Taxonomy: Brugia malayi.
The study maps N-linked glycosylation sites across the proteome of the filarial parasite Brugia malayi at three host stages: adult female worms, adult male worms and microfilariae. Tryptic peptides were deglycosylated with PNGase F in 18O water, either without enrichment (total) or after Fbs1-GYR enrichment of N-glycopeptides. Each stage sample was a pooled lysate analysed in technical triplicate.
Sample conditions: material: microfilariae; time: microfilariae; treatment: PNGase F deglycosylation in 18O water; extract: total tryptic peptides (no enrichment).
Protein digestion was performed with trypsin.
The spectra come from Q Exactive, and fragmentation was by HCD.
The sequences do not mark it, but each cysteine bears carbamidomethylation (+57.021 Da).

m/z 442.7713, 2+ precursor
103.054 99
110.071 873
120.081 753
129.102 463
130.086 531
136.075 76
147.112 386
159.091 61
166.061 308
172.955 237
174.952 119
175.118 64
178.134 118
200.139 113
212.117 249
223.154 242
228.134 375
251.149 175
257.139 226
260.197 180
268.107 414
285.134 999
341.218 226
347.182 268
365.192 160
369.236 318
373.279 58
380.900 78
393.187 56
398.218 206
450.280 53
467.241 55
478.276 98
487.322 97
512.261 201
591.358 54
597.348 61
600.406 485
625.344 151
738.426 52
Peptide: FHINLLK
Probability: 0.99
Elemental formula: C43H69N11O9
Calculated mass: 883.5280 Da
Error: +0.1 ppm
Backbone bonds with an ion: 6 of 6
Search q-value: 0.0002
Neutral mass: 883.528 Da
Stretches of unproven order: none
Fragment ions: b2 at 285.134, H immonium at 110.071, F immonium at 120.081, y1-NH3 at 130.086, y5 at 600.406, y1-H2O at 129.102, y1 at 147.112, internal IN at 228.134, y6^2+ at 369.236, internal HI-CO at 223.154, internal INL at 341.218, a2 at 257.139, b3 at 398.218, b4 at 512.261, y2 at 260.197, internal HI at 251.149, internal HIN at 365.192, b5 at 625.344, internal IN-CO at 200.139, internal HINL at 478.276, y4 at 487.322, a5 at 597.348, y3 at 373.279, b6 at 738.426